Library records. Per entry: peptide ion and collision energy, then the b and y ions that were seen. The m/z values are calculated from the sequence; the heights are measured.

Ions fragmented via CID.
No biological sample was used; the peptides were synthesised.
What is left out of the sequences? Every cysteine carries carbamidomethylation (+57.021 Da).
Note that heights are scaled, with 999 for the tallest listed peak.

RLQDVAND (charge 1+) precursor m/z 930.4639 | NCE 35
(513.28, 999) b4
(797.43, 549) b7
(612.35, 90) b5
(683.38, 90) b6
(398.25, 80) b3
(270.19, 20) b2

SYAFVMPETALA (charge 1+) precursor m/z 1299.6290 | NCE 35
(1210.58, 999) b11
(1097.50, 659) b10
(601.32, 519) y6
(732.36, 200) y7
(1026.46, 130) b9
(699.32, 90) b6
(925.41, 60) b8
(831.43, 50) y8
(978.50, 50) y9
(1049.53, 40) y10
(796.37, 20) b7
(1212.60, 10) y11

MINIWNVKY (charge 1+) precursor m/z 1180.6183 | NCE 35
(871.45, 999) b7
(709.37, 230) y5
(772.38, 210) b6
(658.34, 150) b5
(523.29, 130) y4
(472.26, 120) b4
(936.49, 110) y7
(359.17, 100) b3
(822.45, 70) y6
(999.54, 50) b8
(409.24, 10) y3
(1049.58, 10) y8

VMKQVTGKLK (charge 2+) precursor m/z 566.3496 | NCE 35
(451.30, 999) y8^2+
(773.49, 709) y7
(516.82, 548) y9^2+
(645.43, 516) y6
(546.36, 483) y5
(901.58, 451) y8
(445.31, 387) y4
(985.59, 354) b9
(493.30, 322) b9^2+
(487.27, 290) b4
(436.75, 258) b8^2+
(872.50, 226) b8
(260.20, 161) y2
(687.39, 129) b6
(359.21, 97) b3
(372.71, 97) b7^2+
(586.34, 97) b5
(231.12, 64) b2
(387.25, 64) y7^2+
(388.29, 64) y3
(344.20, 32) b6^2+

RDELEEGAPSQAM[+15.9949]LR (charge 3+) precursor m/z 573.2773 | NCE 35
(409.71, 999) y7^2+
(450.71, 450) b8^2+
(900.41, 440) b8
(818.42, 400) y7
(415.19, 120) b7^2+
(829.37, 120) b7
(401.18, 80) b3
(506.28, 60) y4
(772.35, 60) b6
(606.78, 50) b11^2+
(642.30, 50) b12^2+
(634.33, 40) y5
(435.24, 30) y3
(445.23, 30) y8^2+
(473.74, 30) y9^2+
(643.30, 30) b5
(715.81, 30) b13^2+
(721.37, 30) y6
(499.23, 20) b9^2+
(538.26, 20) y10^2+
(542.75, 20) b10^2+
(288.20, 10) y2
(386.68, 10) b6^2+
(514.26, 10) b4

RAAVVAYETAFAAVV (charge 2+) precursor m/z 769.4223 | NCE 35
(661.35, 999) b13^2+
(710.88, 679) b14^2+
(625.83, 280) b12^2+
(1321.69, 50) b13
(590.31, 40) b11^2+
(1032.55, 40) b10
(731.42, 30) b7
(1179.62, 30) b11
(497.32, 20) b5
(568.36, 20) b6
(860.46, 20) b8
(1250.65, 20) b12
(678.38, 10) y7

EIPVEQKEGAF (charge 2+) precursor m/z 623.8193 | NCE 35
(502.76, 999) y9^2+
(1004.50, 70) y9
(541.28, 40) b10^2+
(808.38, 40) y7
(551.28, 30) y5
(679.34, 30) y6
(243.13, 20) b2
(454.23, 20) y8^2+

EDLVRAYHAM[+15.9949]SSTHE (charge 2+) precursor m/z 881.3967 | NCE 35
(807.87, 999) b14^2+
(759.36, 619) y13^2+
(984.49, 240) b8
(816.88, 220) y14^2+
(778.30, 190) y7
(847.43, 160) b7
(1055.53, 140) b9
(560.23, 110) y5
(707.27, 110) y6
(915.36, 90) y8
(1202.56, 90) b10
(613.33, 80) b5
(684.37, 80) b6
(285.12, 70) y2
(1477.67, 70) b13
(575.24, 50) y10^2+
(653.29, 50) y11^2+
(739.34, 50) b13^2+
(1149.46, 50) y10
(702.82, 40) y12^2+
(386.17, 30) y3
(473.20, 30) y4
(601.78, 30) b10^2+
(688.82, 30) b12^2+
(1078.43, 30) y9
(1376.63, 30) b12
(358.16, 20) b3
(492.75, 20) b8^2+
(645.30, 20) b11^2+
(1289.59, 20) b11
(1305.56, 20) y11
(457.23, 10) b4
(458.18, 10) y8^2+
(539.72, 10) y9^2+

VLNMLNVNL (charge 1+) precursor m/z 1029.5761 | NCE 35
(784.44, 999) b7
(898.48, 329) b8
(685.37, 165) b6
(571.33, 129) b5
(572.34, 118) y5
(458.24, 82) b4
(817.42, 59) y7
(703.38, 35) y6
(327.20, 24) b3
(459.26, 24) y4

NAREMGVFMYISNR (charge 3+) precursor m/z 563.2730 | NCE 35
(600.27, 999) b10^2+
(652.34, 679) y5
(489.28, 629) y4
(376.19, 549) y3
(700.33, 519) b12^2+
(518.74, 500) b9^2+
(656.81, 430) b11^2+
(465.73, 300) y7^2+
(758.36, 290) b7
(301.64, 220) b5^2+
(453.22, 210) b8^2+
(289.16, 200) y2
(783.38, 200) y6
(905.43, 190) b8
(392.19, 170) y6^2+
(326.67, 140) y5^2+
(1036.47, 100) b9
(609.29, 90) y10^2+
(930.45, 80) y7
(379.68, 70) b7^2+
(757.35, 50) b13^2+
(245.14, 40) y4^2+
(543.77, 40) y9^2+
(175.12, 30) y1
(471.23, 30) b4
(602.27, 30) b5
(659.29, 30) b6
(751.87, 30) y12^2+
(1199.53, 30) b10
(515.26, 20) y8^2+
(673.82, 20) y11^2+
(787.38, 20) y13^2+
(1029.52, 20) y8
(186.09, 10) b2
(342.19, 10) b3

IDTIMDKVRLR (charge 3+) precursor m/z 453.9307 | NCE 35
(566.34, 999) y9^2+
(623.85, 616) y10^2+
(515.81, 343) y8^2+
(336.24, 333) y5^2+
(459.27, 202) y7^2+
(229.12, 141) b2
(393.75, 40) y6^2+
(330.17, 30) b3
(671.47, 30) y5
(444.30, 20) y3
(689.32, 20) b6
(175.12, 10) y1
(409.21, 10) b7^2+
(574.29, 10) b5
(593.34, 10) b10^2+

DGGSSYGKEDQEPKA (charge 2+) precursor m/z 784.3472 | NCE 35
(726.83, 999) y14^2+
(1253.49, 589) b12
(996.39, 480) b10
(315.20, 360) y3
(1001.49, 340) y9
(572.30, 220) y5
(687.33, 180) y6
(816.37, 150) y7
(881.36, 120) b9
(1164.55, 110) y10
(669.81, 70) y12^2+
(752.32, 70) b8
(944.47, 70) y8
(1124.45, 70) b11
(626.30, 50) y11^2+
(698.32, 50) y13^2+
(1251.59, 50) y11
(582.78, 40) y10^2+
(627.25, 40) b12^2+
(739.82, 30) b14^2+
(444.25, 20) y4
(567.20, 20) b6
(317.11, 10) b4
(501.25, 10) y9^2+
(624.23, 10) b7

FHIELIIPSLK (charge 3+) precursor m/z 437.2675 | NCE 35
(444.28, 999) y4
(753.43, 729) b6
(557.37, 480) y5
(377.22, 430) b6^2+
(640.35, 350) b5
(222.64, 240) y4^2+
(279.19, 210) y5^2+
(866.51, 90) b7
(335.73, 80) y6^2+
(670.45, 50) y6
(347.23, 40) y3
(527.26, 40) b4
(199.61, 30) b3^2+
(320.68, 30) b5^2+
(260.20, 20) y2
(392.27, 20) y7^2+
(398.22, 20) b3